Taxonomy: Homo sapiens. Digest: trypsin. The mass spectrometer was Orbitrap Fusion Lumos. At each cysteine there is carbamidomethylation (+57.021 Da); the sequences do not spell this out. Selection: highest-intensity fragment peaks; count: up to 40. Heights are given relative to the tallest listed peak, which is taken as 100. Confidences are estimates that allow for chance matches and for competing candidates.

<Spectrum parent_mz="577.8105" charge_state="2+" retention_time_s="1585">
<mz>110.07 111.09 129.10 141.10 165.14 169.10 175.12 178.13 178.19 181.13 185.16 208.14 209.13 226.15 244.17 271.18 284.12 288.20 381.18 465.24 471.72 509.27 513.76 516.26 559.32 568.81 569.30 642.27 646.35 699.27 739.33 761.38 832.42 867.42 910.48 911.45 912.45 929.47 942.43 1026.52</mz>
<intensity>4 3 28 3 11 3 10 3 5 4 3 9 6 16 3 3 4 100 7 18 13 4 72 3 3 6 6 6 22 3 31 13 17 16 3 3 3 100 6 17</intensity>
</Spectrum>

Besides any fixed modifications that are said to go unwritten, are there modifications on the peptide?
No reportable modification.

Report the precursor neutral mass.
The neutral mass is 1153.606 Da, from (m/z − 1.00728) × 2.

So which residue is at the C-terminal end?
Arginine, symbol R.

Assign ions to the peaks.
PA-28 internal 141.10
PA internal 169.10
y1 175.12
b2-18 208.14
b2-17 209.13
b2 226.15
y2-17 271.18
PAD internal 284.12
y2 288.20
PPAD internal 381.18
y9^2 465.24
b5 509.27
y10^2 513.76
y5 559.32
prec-18^2 568.81
prec-17^2 569.30
y6 646.35
y7 761.38
y8 832.42
b9 867.42
y9-17 912.45
y9 929.47
y10 1026.52

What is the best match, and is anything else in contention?
KPPADSGVDLR [0.99]